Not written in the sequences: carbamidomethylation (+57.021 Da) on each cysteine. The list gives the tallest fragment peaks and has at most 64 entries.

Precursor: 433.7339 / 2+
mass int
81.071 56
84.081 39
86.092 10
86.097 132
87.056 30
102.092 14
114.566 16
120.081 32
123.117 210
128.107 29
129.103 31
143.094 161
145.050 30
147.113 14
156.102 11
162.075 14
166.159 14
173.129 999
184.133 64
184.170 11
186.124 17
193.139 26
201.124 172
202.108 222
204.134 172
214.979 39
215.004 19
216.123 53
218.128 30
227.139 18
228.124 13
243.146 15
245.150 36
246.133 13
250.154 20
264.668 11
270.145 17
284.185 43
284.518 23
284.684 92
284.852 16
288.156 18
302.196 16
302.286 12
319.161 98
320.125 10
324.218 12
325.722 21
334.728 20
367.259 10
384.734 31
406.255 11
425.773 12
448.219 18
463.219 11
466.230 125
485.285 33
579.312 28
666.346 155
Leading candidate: SISIFDGK
Match confidence: 99%
Elemental formula: C39H63N9O13 | Theoretical neutral mass: 865.4545 Da | Explained intensity: 58% | Measured neutral mass: 865.453 Da
Labelled peaks: y1 = 147.11, y2 = 204.13, y3 = 319.16, y4 = 466.23, y5 = 579.31, y6 = 666.35, b2 = 201.12, b3 = 288.16, y1-H2O = 129.10, y2-H2O = 186.12, y4-H2O = 448.22, b3-H2O = 270.15, a2 = 173.13, internal-FDG = 320.13, internal-SIFD = 463.22, K-NH3 immonium = 84.08, L/I immonium = 86.10, F immonium = 120.08

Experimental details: This sample is of Ectocarpus siliculosus origin. The sample: strain: Ec32; material: histones from isolated nuclei; extract: acid-extracted histones, SDS-PAGE gel band, protease digest. Proteolysis: trypsin. Tandem mass spectra were obtained on Q Exactive HF-X by means of HCD fragmentation.